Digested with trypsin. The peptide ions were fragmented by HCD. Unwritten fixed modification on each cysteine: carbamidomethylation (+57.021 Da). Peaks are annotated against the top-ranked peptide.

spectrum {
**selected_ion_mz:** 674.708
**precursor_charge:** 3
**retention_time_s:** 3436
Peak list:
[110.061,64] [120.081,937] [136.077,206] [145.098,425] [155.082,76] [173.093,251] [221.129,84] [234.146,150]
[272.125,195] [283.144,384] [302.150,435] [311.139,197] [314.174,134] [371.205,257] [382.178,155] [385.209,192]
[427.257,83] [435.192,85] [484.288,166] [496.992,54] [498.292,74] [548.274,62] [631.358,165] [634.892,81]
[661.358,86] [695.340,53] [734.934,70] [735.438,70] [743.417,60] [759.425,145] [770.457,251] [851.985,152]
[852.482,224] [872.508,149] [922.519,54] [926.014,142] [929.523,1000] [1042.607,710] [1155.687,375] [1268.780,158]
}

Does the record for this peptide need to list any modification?
No, there is none to report.

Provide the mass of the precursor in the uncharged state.
2021.102 Da. Working: subtract the proton mass 1.00728 from the m/z, then multiply by 3.

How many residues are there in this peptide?
18 residues.

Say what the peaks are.
120.081 → imm. F
136.077 → imm. Y
145.098 → a2
155.082 → b2-18
173.093 → b2
234.146 → y2
272.125 → internal AAE
283.144 → internal FY-28
302.150 → b3-18
311.139 → internal FY
314.174 → internal AEI
371.205 → y3
382.178 → internal FYA
385.209 → internal AAEI
427.257 → internal AEII
435.192 → internal YAAE
484.288 → y4
631.358 → y5
634.892 → y11(2+)
734.934 → y13(2+)
735.438 → y13(2+) isotope
759.425 → y6
770.457 → y14(2+)
851.985 → y15(2+)
852.482 → y15(2+) isotope
872.508 → y7
929.523 → y8
1042.607 → y9
1155.687 → y10
1268.780 → y11

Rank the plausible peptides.
- ATFYAAEIILGLQFLHSK, 99%

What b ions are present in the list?
b2.

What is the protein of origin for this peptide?
Protein kinase C theta type (PRKCQ, Q04759), residues 481 to 498.

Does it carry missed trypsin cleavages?
It has none.